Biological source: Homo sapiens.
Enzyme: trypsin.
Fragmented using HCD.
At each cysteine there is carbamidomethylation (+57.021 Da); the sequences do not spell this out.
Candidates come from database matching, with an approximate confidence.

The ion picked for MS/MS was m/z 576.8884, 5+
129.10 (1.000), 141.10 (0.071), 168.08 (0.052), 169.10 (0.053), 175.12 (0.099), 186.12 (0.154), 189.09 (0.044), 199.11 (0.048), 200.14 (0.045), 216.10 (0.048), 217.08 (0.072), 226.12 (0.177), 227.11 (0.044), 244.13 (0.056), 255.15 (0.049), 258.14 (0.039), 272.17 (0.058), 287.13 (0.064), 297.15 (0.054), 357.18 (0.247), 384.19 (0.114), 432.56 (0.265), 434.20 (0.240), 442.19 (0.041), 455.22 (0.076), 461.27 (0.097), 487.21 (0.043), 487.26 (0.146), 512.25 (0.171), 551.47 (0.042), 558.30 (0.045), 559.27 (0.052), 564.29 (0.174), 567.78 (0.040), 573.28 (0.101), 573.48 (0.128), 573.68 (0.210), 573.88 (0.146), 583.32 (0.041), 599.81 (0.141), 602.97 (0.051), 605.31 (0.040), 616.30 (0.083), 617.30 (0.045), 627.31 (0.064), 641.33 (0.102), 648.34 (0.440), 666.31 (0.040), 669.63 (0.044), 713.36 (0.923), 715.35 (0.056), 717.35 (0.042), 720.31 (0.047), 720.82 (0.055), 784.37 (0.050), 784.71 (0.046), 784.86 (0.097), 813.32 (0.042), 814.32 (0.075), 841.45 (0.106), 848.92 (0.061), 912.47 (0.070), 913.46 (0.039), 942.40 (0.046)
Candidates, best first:
* QGKSEGEDKPQSEGKPASQAKPESQPR, fairly confident, 90%
Formula: C118H194N38O46; Calculated mass: 2879.4009 Da; Error: +1.6 ppm; Explained intensity: 68%; Bonds covered: 10 of 26; From protein: Transcription elongation factor A protein-like 5 (TCEAL5, Q5H9L2); Protein positions: 75-101; Taxon: Homo sapiens
Peak annotations:
mz,ion
713.36,y6
648.34,y12^2+
432.56,y12^3+
357.18,y6^2+
573.68,precursor-NH3^5+ iso1
226.12,PQ internal
564.29,y10^2+
512.25,b5-H2O
186.12,GK internal
487.26,y4
573.88,precursor-NH3^5+ iso2
599.81,y11^2+
573.48,precursor-NH3^5+
384.19,b4-NH3
841.45,y7
641.33,y18^3+
573.28,precursor-H2O^5+
175.12,y1
784.86,b15-NH3^2+
616.30,y5
455.22,PASQA internal
814.32,b8-NH3
217.08,SE internal
141.10,PA-CO internal
627.31,PQSEGK internal
287.13,ASQ internal
272.17,y2
244.13,DK internal
720.82,b14-NH3^2+
297.15,b3-NH3
169.10,PA internal
168.08,b2-H2O
784.37,b15-H2O^2+
255.15,y2-NH3
216.10,QS internal
200.14,AK internal
189.09,SE-CO internal
442.19,PQSE internal
583.32,PASQAK internal